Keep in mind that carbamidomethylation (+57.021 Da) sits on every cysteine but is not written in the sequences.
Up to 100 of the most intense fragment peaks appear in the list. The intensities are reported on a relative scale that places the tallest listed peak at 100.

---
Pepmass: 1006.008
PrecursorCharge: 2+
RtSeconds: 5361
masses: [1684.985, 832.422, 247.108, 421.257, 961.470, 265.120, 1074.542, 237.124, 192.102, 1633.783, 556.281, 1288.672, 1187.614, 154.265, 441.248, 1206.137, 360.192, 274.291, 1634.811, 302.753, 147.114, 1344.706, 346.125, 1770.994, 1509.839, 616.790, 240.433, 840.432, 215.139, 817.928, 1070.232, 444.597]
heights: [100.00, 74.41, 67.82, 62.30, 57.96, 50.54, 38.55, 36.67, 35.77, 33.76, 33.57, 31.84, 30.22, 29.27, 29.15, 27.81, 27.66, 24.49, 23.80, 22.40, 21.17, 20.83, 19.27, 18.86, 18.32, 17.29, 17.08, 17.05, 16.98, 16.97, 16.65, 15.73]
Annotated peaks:
m/z 147.114: y1 +K
m/z 441.248: y3 +FF
m/z 556.281: y4 +D
m/z 832.422: y6 +YL
m/z 961.470: y7 +E
m/z 1074.542: y8 +L
m/z 1187.614: y9 +L
m/z 1288.672: y10 +T
m/z 1633.783: y13 +TDE
m/z 265.120: b2 +YT
m/z 247.108: b2-H2O
m/z 360.192: b3-H2O
m/z 237.124: a2
m/z 215.139: internal TL
m/z 346.125: internal TDE
Peptide candidates:
1) YTLTDETLLEYLDFFK: 0.90
Modifications: none
Formula: C96H139N17O30
Calculated mass: 2009.9874 Da
Intensity explained: 54%
Bond coverage: 10 of 15
Source protein: IP11040p (Dmel\CG18547, Q9VGF3)
Protein positions: 204-219
Protein's organism: Drosophila melanogaster
Residues the ladder does not order: Y1-T2, T4-E6, Y11-L12

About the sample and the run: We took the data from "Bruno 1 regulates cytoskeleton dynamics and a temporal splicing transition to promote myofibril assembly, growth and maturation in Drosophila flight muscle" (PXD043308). The sample under study is from Drosophila melanogaster. Sample details: material: flight muscle. The protein sample was treated with trypsin for digestion. MS instrument: Q Exactive HF | fragmentation: HCD.